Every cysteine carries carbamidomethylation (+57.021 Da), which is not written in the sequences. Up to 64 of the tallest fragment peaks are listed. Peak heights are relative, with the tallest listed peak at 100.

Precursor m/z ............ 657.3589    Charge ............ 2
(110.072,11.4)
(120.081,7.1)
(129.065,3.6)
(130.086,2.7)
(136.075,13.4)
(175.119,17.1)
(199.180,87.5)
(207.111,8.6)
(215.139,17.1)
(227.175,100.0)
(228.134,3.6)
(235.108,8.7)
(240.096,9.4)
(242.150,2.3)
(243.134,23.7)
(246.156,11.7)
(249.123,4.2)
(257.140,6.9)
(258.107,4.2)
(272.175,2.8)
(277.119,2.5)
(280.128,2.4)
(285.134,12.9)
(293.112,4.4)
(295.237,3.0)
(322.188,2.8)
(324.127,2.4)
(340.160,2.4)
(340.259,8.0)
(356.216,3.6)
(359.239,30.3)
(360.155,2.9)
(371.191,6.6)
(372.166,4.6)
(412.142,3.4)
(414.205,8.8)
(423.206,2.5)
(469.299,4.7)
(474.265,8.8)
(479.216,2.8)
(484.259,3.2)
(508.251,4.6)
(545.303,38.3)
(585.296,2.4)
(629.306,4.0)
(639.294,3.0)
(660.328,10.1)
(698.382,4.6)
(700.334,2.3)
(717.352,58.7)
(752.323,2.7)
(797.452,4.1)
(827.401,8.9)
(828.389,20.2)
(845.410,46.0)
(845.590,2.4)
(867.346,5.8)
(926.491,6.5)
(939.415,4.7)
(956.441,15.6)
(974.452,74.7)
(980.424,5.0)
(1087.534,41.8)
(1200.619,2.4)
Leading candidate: LLIEQGDADIAR (confident, 99%)
Modifications: none
Calculated mass: 1312.6987 Da
Mass error: +3.5 ppm
Backbone bonds with an ion: 11 of 11
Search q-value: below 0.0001
Neutral mass: 1312.703 Da
Peak annotations: 175.119 [y_1]; 199.180 [a_2]; 215.139 [internal IE-28]; 227.175 [b_2]; 240.096 [internal EQ-18]; 243.134 [internal IE]; 246.156 [y_2]; 258.107 [internal EQ]; 340.259 [b_3]; 356.216 [internal LIE]; 359.239 [y_3]; 371.191 [internal IEQ]; 414.205 [y_8-18^2+]; 423.206 [y_8^2+]; 469.299 [b_4]; 474.265 [y_4]; 479.216 [y_9-17^2+]; 545.303 [y_5]; 660.328 [y_6]; 717.352 [y_7]; 827.401 [y_8-18]; 828.389 [y_8-17]; 845.410 [y_8]; 956.441 [y_9-18]; 974.452 [y_9]; 1087.534 [y_10]; 1200.619 [y_11]

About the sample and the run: The protease used was trypsin. Fragmentation by HCD; spectra measured on Q Exactive.